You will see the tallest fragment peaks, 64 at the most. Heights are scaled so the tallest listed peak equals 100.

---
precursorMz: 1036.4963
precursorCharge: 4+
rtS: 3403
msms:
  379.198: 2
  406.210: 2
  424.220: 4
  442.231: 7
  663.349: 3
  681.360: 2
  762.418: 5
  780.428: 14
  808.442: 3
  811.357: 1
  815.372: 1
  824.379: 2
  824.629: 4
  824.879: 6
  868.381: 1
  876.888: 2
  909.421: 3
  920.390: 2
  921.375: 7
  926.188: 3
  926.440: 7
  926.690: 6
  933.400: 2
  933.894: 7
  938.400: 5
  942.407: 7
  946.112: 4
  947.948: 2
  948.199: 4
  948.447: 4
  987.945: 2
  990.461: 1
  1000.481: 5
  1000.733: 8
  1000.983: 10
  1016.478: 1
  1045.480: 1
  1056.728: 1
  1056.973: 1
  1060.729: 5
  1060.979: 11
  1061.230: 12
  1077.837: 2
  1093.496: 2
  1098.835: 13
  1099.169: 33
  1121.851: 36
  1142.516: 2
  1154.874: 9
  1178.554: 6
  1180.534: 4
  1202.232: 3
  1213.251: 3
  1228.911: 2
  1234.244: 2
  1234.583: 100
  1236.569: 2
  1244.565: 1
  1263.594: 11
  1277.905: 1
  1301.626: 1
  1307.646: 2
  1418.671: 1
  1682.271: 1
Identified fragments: b5-H2O = 424.220, b5 = 442.231, b8-H2O = 663.349, b8 = 681.360, b9-H2O = 762.418, b9 = 780.428, y16++ = 909.421, y26+++ = 946.112, y9-H2O = 1000.481, y31+++ = 1121.851, y32+++ = 1154.874, y33+++ = 1178.554, y34+++ = 1202.232, y35+++ = 1234.583, y11 = 1236.569, y36+++ = 1263.594, b14 = 1307.646, y26++ = 1418.671, y31++ = 1682.271
Leading candidate: SGPLSPAAVPGNQMPPRPPSGQSDSIM(+15.99)HPSMNQSSIAQDR
Conf.: 0.55
Other possibilities: SGPLSPAAVPGNQMPPRPPSGQSDSIMHPSM(+15.99)NQSSIAQDR (0.05)
Precursor neutral mass: 4141.956 Da

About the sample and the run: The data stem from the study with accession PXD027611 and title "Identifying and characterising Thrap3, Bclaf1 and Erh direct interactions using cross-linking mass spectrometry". The sample was sourced from Mus musculus. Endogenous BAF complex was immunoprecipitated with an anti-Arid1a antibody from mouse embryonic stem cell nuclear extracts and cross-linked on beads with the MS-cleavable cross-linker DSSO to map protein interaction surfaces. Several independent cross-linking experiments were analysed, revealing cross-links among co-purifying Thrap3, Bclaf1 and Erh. Conditions of this sample: strain: mouse embryonic stem cells; material: nuclear extract; treatment: DSSO cross-linking; extract: anti-ARID1A immunoprecipitation, high-pH reversed-phase fractionated. Protease for the digest: trypsin. MS2 spectra: CID, acquired on Orbitrap Fusion Lumos.